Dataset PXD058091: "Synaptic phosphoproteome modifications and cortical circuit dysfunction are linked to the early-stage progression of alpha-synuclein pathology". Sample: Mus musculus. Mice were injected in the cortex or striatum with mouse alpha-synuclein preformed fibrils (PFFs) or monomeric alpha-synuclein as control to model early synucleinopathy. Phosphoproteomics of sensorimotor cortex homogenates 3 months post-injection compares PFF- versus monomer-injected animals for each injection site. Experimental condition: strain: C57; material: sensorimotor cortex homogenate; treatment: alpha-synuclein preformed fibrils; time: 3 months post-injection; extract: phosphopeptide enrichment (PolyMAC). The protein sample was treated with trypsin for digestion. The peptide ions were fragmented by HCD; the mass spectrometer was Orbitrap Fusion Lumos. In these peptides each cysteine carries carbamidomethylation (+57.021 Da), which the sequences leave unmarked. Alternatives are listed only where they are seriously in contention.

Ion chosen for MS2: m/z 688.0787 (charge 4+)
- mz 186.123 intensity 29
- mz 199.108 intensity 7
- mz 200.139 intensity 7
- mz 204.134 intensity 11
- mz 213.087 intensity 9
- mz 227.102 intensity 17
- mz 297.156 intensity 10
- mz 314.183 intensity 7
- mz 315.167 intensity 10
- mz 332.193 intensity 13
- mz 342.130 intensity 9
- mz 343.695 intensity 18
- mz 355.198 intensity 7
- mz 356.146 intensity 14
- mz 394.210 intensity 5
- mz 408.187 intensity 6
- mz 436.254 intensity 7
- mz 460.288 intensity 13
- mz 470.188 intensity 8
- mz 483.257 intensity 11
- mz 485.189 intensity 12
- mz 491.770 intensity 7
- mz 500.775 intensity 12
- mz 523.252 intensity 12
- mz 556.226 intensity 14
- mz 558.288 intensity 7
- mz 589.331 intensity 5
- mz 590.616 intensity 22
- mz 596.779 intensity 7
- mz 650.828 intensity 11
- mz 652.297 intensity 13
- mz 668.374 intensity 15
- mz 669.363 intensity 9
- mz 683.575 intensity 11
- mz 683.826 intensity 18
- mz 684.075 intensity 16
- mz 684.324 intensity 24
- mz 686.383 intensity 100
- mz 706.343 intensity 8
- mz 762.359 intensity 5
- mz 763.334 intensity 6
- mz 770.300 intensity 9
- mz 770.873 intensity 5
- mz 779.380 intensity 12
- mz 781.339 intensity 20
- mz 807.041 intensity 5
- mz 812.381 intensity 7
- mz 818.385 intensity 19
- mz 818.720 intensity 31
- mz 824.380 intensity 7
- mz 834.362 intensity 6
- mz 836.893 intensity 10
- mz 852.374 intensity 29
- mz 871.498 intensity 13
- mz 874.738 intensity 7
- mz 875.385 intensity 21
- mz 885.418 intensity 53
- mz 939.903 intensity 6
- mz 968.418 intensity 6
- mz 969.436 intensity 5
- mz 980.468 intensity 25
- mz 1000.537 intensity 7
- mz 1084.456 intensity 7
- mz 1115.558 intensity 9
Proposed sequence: [Gln->pyro-Glu]-QGKPEEEAKPDEQGQDEGKPEKQGK (prob. 99%)
Modifications: cyclisation to pyroglutamate on the N-terminus; Chemical formula: C114H181N33O46; Theoretical neutral mass: 2748.2838 Da; Mass error: +0.7 ppm; Bond coverage: 19 of 24; Observed mass: 2748.286 Da
Peak labels:
y2: 204.134
y3: 332.193
y4: 460.288
y5: 589.331
y6: 686.383
y6²⁺: 343.695
y8: 871.498
y8²⁺: 436.254
y9: 1000.537
y9²⁺: 500.775
y10²⁺: 558.288
y12²⁺: 650.828
y14²⁺: 779.380
y15²⁺: 836.893
y16²⁺: 885.418
y16³⁺: 590.616
y22³⁺: 818.385
b3: 297.156
b4: 394.210
b5: 523.252
b6: 652.297
b7: 781.339
b8: 852.374
b9: 980.468
b11²⁺: 596.779
b16²⁺: 875.385
b17²⁺: 939.903
b18²⁺: 968.418
y2-H2O: 186.123
y3-H2O: 314.183
y3-NH3: 315.167
y6-H2O: 668.374
y6-NH3: 669.363
y9-H2O²⁺: 491.770
y13-NH3²⁺: 706.343
y14-NH3²⁺: 770.873
b8-H2O: 834.362
a8: 824.380
prec-H2O⁴⁺: 683.575
prec-NH3⁴⁺: 683.826
int(PE-CO): 199.108
int(AK): 200.139
int(PD): 213.087
int(PE): 227.102
int(PDE): 342.130
int(KPE): 355.198
int(PEE): 356.146
int(PDEQ): 470.188
int(PEKQ): 483.257
int(PEEE): 485.189
int(PEEEA): 556.226
int(PEEEAK): 684.324
prec-NH3⁴⁺ isotope: 684.075
y22³⁺ isotope: 818.720